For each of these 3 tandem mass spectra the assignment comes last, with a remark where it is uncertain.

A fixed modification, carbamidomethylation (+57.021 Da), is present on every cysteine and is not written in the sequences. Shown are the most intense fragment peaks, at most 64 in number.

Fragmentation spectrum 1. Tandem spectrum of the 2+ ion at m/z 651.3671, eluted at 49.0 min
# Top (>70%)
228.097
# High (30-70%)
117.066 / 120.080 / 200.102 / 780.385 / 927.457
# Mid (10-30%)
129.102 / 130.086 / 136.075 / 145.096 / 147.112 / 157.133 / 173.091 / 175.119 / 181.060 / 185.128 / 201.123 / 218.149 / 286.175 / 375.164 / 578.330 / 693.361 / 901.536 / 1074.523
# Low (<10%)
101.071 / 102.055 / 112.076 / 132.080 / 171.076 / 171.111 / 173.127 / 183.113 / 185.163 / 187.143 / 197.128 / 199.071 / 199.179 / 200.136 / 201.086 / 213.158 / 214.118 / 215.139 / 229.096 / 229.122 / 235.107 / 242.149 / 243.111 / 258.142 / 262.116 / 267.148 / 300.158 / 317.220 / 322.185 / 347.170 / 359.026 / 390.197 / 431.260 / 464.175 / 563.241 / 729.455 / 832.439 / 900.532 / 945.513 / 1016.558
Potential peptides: {"TAIALDTILNQ[Deamidated]K": "uncertain", "TAIALDTILN[Deamidated]QK": "outside chance"}
Same sequence; the site is what is uncertain.
Measured neutral mass: 1300.720 Da
Explained peaks, assuming the first: y1-H2O at 129.102; y1-NH3 at 130.086; a2 at 145.096; y1 at 147.112; b2 at 173.091; y2-H2O at 258.142; b3 at 286.175; y3 at 390.197; y7 at 832.439; y8 at 945.513; y9 at 1016.558

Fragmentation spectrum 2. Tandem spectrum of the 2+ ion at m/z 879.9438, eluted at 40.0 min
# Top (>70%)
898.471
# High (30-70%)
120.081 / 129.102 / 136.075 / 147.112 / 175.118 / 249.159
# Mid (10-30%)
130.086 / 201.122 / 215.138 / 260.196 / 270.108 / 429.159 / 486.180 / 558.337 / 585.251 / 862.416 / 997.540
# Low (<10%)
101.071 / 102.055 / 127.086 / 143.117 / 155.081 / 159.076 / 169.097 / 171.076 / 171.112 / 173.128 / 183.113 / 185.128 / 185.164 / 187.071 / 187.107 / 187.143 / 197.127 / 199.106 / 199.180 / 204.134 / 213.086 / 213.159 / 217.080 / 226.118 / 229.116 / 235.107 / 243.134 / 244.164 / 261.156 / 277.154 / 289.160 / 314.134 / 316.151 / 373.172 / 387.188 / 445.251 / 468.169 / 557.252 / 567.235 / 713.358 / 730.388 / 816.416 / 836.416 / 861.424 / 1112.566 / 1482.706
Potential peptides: {"YIGPSQDVPAGDIGVGGR selected as M+1": "probable", "YIGPSQ[Deamidated]DVPAGDIGVGGR": "outside chance"}
Deamidation and a 13C precursor both add about 1 Da.
Formula: C76H120N22O26
Monoisotopic mass: 1756.8744 Da
Intensity explained: 38%
Measured neutral mass: 1757.873 Da (M+1 peak)
Explained peaks, assuming the first: Q immonium at 101.071; Y immonium at 136.075; y1 at 175.118; internal PAG at 226.118; a2 at 249.159; b2 at 277.154; y3 at 289.160; y5 at 445.251; y6 at 558.337; y8-NH3 at 713.358; y8 at 730.388; y10 at 898.471; y11 at 997.540; y12 at 1112.566

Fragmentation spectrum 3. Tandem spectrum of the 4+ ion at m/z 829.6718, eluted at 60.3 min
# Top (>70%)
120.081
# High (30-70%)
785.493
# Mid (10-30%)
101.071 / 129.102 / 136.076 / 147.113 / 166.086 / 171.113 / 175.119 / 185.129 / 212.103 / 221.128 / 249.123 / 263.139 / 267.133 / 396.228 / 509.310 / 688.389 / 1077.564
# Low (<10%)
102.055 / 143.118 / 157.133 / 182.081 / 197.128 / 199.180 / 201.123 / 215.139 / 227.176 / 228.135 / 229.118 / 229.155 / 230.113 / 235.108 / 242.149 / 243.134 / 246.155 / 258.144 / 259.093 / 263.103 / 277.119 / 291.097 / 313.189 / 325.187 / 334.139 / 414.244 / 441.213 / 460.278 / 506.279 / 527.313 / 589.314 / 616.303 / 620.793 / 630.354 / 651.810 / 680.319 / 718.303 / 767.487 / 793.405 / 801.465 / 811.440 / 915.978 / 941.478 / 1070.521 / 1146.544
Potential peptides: {"GLSTGLGDEGGFAPN[Deamidated]LDSNREALELIVEAIEK": "uncertain", "GLSTGLGDEGGFAPNLDSN[Deamidated]REALELIVEAIEK": "uncertain"}
Same sequence; the site is what is uncertain.
Measured neutral mass: 3314.658 Da
Explained peaks, assuming the first: E immonium at 102.055; F immonium at 120.081; y1-H2O at 129.102; a2 at 143.118; y1 at 147.113; b2 at 171.113; internal GLG at 228.135; b3 at 258.144; y4 at 460.278; y5 at 589.314; y6 at 688.389; y7 at 801.465; y19²⁺ at 1077.564

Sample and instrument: Sample conditions: organism: Homo sapiens; material: dental calculus; extract: EDTA demineralization, FASP tryptic digest. Proteolysis was carried out with trypsin. Source instrument: Q Exactive HF.